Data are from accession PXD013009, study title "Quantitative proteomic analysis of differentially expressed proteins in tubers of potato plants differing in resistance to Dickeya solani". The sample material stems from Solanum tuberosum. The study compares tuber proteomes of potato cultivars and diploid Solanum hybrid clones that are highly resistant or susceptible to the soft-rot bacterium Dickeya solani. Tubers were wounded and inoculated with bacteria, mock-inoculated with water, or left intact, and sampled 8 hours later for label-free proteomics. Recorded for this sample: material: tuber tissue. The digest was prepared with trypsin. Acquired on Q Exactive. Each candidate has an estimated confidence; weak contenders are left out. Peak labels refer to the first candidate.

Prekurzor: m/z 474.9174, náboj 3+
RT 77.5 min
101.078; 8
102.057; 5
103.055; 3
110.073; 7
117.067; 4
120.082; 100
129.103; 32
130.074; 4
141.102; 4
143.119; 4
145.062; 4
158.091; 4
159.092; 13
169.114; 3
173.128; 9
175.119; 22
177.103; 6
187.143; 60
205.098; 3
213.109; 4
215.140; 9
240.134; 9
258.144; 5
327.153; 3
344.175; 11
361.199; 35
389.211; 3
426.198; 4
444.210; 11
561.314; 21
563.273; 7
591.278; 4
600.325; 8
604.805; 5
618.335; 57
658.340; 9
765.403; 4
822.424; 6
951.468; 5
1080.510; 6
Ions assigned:
  175.119 y1
  361.199 y2
  561.314 y4
  618.335 y5
  765.403 y6
  822.424 y7
  951.468 y8
  1080.510 y9
  604.805 y10 2+
  215.140 b2
  658.340 b6
  158.091 y1-NH3
  344.175 y2-NH3
  600.325 y5-H2O
  187.143 a2
  117.067 internal GS-CO
  145.062 internal GS
  177.103 internal GF-CO
  205.098 internal GF
  240.134 internal KE-H2O
  258.144 internal KE
  444.210 internal KEEG
  120.082 immonium F
  159.092 immonium W
Rank 1: TIKEEGFGSLWR
Match confidence: secure
Modifications: none; Molecular formula: C65H99N17O19; Theoretical neutral mass: 1421.7303 Da; Mass error: +0.0 ppm; Intensity explained: 80%; Observed mass: 1421.730 Da